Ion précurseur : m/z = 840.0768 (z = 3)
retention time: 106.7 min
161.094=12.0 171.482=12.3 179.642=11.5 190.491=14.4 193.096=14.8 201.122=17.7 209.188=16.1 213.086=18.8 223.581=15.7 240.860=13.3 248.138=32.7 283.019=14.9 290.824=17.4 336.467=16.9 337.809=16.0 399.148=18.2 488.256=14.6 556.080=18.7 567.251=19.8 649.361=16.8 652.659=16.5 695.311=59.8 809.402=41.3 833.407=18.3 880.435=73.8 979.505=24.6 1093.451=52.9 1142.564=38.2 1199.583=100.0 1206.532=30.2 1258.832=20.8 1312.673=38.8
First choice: [+57.0215]-AFYQQPDADIIGYVASEEAFVK - long shot
Measured neutral mass: 2517.209 Da
Peak annotations:
  213.086 internal-PD
  248.138 a2
  399.148 internal-PDAD
  567.251 b4
  695.311 b5
  809.402 y7
  880.435 y8
  979.505 y9
  1093.451 b9
  1142.564 y10
  1199.583 y11
  1206.532 b10
  1312.673 y12

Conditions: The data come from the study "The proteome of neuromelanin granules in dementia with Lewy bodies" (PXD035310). This one is from Homo sapiens. Protease used: trypsin. The measurements used Orbitrap Fusion Lumos as the mass spectrometer and HCD for fragmentation.